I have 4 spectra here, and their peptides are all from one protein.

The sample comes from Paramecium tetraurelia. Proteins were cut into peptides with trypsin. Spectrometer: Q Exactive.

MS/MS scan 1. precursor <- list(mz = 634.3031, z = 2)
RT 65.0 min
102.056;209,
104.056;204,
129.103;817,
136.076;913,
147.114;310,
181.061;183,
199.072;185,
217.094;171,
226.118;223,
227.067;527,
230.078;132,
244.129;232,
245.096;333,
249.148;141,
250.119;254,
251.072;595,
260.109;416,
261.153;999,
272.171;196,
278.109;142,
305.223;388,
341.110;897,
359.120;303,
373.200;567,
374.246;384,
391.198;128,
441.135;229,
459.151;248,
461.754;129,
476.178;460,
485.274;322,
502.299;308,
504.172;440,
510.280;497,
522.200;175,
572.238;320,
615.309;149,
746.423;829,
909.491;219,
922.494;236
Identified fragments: y1 +K at 147.114 | y2 +N at 261.153 | y3 +I at 374.246 | y4 +Q at 502.299 | y6 +IM at 746.423 | y7 +Y at 909.491 | b3 +EDN at 359.120 | y1-H2O at 129.103 | y2-NH3 at 244.129 | y4-NH3 at 485.274 | b2-H2O at 227.067 | b3-H2O at 341.110 | b4-H2O at 504.172 | a1 at 102.056 | DN internal at 230.078 | MQ internal at 260.109 | NYI internal at 391.198 | imm Y at 136.076
First choice: EDNYIMQINK
Reliability: 0.99
Competing matches: none

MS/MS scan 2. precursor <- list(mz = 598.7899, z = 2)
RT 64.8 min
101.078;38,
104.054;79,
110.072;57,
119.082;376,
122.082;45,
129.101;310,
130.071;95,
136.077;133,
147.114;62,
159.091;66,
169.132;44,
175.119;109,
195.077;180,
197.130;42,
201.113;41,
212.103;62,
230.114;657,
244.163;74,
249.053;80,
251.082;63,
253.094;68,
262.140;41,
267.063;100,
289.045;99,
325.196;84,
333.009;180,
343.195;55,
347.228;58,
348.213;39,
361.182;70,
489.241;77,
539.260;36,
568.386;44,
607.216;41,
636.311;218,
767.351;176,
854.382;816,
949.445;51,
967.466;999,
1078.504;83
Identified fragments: y1 +R at 175.119 | y3 +GE at 361.182 | y4 +Q at 489.241 | y5 +F at 636.311 | y6 +M at 767.351 | y7 +S at 854.382 | y8 +L at 967.466 | b2 +TQ at 230.114 | b3 +L at 343.195 | y9-NH3 at 1078.504 | y9-H2O++ at 539.260 | b2-H2O at 212.103 | imm M at 104.054
First choice: TQLSMFQGER
Reliability: 0.99
Competing matches: none

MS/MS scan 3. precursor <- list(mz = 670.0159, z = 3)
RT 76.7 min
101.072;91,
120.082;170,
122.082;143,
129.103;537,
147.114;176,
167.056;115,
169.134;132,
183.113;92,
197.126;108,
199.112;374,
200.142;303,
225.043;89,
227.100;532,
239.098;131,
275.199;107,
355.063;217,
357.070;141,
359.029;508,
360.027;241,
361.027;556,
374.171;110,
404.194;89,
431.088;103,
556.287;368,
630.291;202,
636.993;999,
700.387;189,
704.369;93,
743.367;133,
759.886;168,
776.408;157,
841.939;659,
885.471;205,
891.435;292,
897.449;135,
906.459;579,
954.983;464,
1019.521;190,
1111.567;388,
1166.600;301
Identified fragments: y1 +K at 147.114 | y6 at 776.408 | y7 +D at 891.435 | y8 +K at 1019.521 | y9 +F at 1166.600 | y11++ +QI at 704.369 | y13++ +FQ at 841.939 | y14++ +E at 906.459 | y15++ +P at 954.983 | y15+++ at 636.993 | b2 +VP at 197.126 | y1-H2O at 129.103 | y12-NH3++ at 759.886 | y14-H2O++ at 897.449 | a2 at 169.134 | PEF internal at 374.171 | FQQ internal at 404.194 | PEFQQ internal at 630.291 | imm Q at 101.072 | imm F at 120.082
First choice: VPEFQQIFKDNQQMKK
Reliability: 0.99
Competing matches: none

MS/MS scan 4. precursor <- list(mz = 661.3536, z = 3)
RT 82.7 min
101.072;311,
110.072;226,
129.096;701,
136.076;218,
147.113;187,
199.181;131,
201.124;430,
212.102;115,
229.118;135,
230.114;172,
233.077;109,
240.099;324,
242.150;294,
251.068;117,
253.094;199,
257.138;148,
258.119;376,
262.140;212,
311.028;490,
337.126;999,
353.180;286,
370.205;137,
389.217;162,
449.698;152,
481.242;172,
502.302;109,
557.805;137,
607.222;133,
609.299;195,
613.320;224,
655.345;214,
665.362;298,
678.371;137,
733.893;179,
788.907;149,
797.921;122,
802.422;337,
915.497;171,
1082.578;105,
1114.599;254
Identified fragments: y1 +K at 147.113 | y3 +NQ at 389.217 | y4 +L at 502.302 | y5 +Y at 665.362 | y6 +H at 802.422 | y7 +L at 915.497 | y9 +AQ at 1114.599 | y9++ at 557.805 | y11++ +LQ at 678.371 | y10-NH3++ at 613.320 | y12-NH3++ at 733.893 | y13-NH3++ at 797.921 | b2-H2O at 240.099 | b3-H2O at 353.180 | b4-H2O at 481.242 | b5-H2O at 609.299 | b13-NH3++ at 788.907 | a1 at 101.072 | a2 at 230.114 | precursor-H2O+++ at 655.345 | IQ internal at 242.150 | imm H at 110.072 | imm Y at 136.076
First choice: QEIQQLQAQLHYLNQK
Reliability: 0.99
Competing matches: none

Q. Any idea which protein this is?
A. Uncharacterized protein (GSPATT00010783001, A0CUZ8).

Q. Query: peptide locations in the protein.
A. QEIQQLQAQLHYLNQK (38-53), VPEFQQIFKDNQQMKK (54-69), EDNYIMQINK (197-206), TQLSMFQGER (1373-1382).

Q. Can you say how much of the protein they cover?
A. covered=52; length=1389 residues; coverage=4%